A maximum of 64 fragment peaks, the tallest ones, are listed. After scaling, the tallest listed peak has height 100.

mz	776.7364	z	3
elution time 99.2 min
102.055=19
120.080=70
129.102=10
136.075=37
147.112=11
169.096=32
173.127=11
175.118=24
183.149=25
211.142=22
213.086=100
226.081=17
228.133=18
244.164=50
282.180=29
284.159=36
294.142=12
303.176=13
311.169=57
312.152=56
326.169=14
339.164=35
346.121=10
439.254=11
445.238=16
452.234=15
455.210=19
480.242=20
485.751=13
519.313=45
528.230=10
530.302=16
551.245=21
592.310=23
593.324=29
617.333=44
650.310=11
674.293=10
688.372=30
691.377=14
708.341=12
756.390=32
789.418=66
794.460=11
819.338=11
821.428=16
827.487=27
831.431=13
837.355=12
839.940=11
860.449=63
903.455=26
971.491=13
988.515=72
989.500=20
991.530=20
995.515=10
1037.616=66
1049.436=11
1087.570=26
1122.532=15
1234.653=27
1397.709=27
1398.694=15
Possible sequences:
1. (-17.03)-QNIPDVPAIYFVQATASNIQR: 0.99
Precursor mass error: -1.6 ppm
Intensity explained: 65%
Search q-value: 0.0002
Order not fixed by the main ion series: Q1-N2, P4-D5, P7-I9, N18-I19
Peaks accounted for:
* 213.086 = int. PD
* 988.515 = y9
* 120.080 = immonium F
* 789.418 = y7
* 860.449 = y8
* 311.169 = a3
* 312.152 = int. PDV
* 617.333 = y5
* 136.075 = immonium Y
* 339.164 = b3
* 169.096 = int. PA
* 688.372 = y6
* 593.324 = int. PDVPAI
* 282.180 = int. PAI
* 1234.653 = y11
* 1397.709 = y12
* 1087.570 = y10
* 183.149 = int. IP-CO
* 175.118 = y1
* 592.310 = int. PAIYF
* 211.142 = int. IP
* 551.245 = b5
* 480.242 = int. PDVPA
* 228.133 = int. NI
* 226.081 = b2
* 530.302 = y4
* 691.377 = int. PAIYFV
* 326.169 = int. IPD
* 303.176 = y2
* 831.431 = y15-NH3++
* 971.491 = y9-NH3
* 485.751 = y9-H2O++
* 839.940 = y15++
* 650.310 = b6
* 995.515 = y18++

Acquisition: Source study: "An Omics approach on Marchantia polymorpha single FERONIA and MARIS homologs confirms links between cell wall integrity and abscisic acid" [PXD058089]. The sample derives from Marchantia polymorpha. Conditions of this sample: run type: fraction series; material: thallus with rhizoids; pooled conditions: Tak-1, Tak-2, Mpfer-1, Mpmri-1; extract: strong cation exchange fractionation; fraction: SCX fraction 7. Proteins were digested with trypsin. Spectra were acquired by HCD fragmentation; the instrument was Q Exactive Plus.